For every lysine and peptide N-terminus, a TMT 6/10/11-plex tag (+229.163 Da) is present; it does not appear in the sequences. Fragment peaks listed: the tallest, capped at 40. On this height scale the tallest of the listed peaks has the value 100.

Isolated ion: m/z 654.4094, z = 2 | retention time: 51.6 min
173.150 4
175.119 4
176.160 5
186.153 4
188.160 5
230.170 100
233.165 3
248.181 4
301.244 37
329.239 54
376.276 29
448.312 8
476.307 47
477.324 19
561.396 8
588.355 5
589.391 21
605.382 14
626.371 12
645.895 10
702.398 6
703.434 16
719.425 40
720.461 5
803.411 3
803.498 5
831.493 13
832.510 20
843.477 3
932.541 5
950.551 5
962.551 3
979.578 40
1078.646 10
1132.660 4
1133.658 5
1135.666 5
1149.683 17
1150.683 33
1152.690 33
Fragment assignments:
376.276 → y1 +K
477.324 → y2 +T
605.382 → y3 +Q
719.425 → y4 +N
832.510 → y5 +I
979.578 → y6 +F
329.239 → b1 +V
476.307 → b2 +F
589.391 → b3 +I
703.434 → b4 +N
831.493 → b5 +Q
932.541 → b6 +T
588.355 → y3-17
702.398 → y4-17
962.551 → y6-17
301.244 → a1
448.312 → a2
561.396 → a3
803.498 → a5
645.895 → parent-17^2
230.170 → tag ion
Top candidate: VFINQTK - 0.99
Mods: only the fixed ones
Theoretical neutral mass: 1306.8015 Da
Mass error: +2.1 ppm
Backbone bonds with an ion: 6 of 6
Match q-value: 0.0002
Source protein: GTPase-activating protein skywalker (sky, Q9VIH7)
Taxon: Drosophila melanogaster
Neutral mass: 1306.804 Da
Residues the ladder does not order: none

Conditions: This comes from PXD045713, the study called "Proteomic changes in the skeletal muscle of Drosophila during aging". The biological material was derived from Drosophila melanogaster. Sample details: run type: fraction series; strain: w1118; material: thorax (skeletal muscle), male; mixed conditions: age 1 week and 8 weeks; fraction: 14. The protein sample was treated with trypsin for digestion. Note that the data were acquired on Orbitrap Fusion with HCD fragmentation.